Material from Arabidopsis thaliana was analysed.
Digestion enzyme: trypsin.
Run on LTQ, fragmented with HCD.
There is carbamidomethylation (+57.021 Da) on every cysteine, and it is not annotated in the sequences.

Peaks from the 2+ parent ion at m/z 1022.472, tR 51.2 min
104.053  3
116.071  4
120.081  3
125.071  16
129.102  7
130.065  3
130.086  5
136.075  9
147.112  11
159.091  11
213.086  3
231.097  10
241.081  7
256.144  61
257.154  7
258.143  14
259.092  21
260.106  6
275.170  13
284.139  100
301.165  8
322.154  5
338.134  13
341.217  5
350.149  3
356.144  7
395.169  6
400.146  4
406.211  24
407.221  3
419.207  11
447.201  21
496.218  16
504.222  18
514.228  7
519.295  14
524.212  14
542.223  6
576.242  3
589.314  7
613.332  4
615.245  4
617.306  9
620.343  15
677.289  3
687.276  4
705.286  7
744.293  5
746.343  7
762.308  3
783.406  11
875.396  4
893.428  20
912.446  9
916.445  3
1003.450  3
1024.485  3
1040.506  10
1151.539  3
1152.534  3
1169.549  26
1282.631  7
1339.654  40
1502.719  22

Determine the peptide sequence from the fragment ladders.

The precursor m/z of 1022.472 at charge 2+ translates to a neutral mass of 2042.929 Da.

y ladder, starting at 19.018 for water plus a proton, read from the C-terminus:
y1 147.112: +128.094 = K
y2 275.170: +128.058 = Q
y3 406.211: +131.041 = M
y4 519.295: +113.084 = L/I
y5 620.343: +101.048 = T
y6 783.406: +163.063 = Y
y7 912.446: +129.040 = E
y8 1040.506: +128.060 = Q
y9 1169.549: +129.043 = E
y10 1282.631: +113.082 = L/I
y11 1339.654: +57.023 = G
y12 1502.719: +163.065 = Y
The last y ion falls 541.22 short of MH+, which corresponds to an unread stretch

Beginning at a proton (1.007), read the b ions from the N-terminus:
b2 259.092: +258.085 = perhaps E + E
b3 356.144: +97.052 = P
b4 542.223: +186.079 = W
b5 705.286: +163.063 = Y
b6 762.308: +57.022 = G
b7 875.396: +113.088 = L/I

Combined: {258.085}PWYGLEQEYTLMQK. These steps give only the mass of each gap. L = Leu or Ile.

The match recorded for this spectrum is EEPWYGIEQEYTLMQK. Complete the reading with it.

258.085 = EE (calculated 258.085)
Total: 2042.930 Da calculated, 2042.929 Da from the precursor.

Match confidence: 99%
Peak annotations:
104.053 → imm(M)
129.102 → y1-H2O
130.086 → y1-NH3
136.075 → imm(Y)
147.112 → y1
159.091 → imm(W)
231.097 → a2
241.081 → b2-H2O
256.144 → int(PW-CO)
258.143 → y2-NH3
259.092 → b2
260.106 → int(MQ)
275.170 → y2
284.139 → int(PW)
322.154 → int(WY-CO)
338.134 → b3-H2O
350.149 → int(WY)
356.144 → b3
406.211 → y3
447.201 → int(PWY)
504.222 → int(PWYG)
514.228 → a4
519.295 → y4
524.212 → b4-H2O
542.223 → b4
576.242 → int(EPWY)
617.306 → int(PWYGI)
620.343 → y5
677.289 → a5
687.276 → b5-H2O
705.286 → b5
744.293 → b6-H2O
762.308 → b6
783.406 → y6
875.396 → b7
893.428 → y14^2
912.446 → y7
1040.506 → y8
1151.539 → y9-H2O
1152.534 → y9-H2O M+1
1169.549 → y9
1282.631 → y10
1339.654 → y11
1502.719 → y12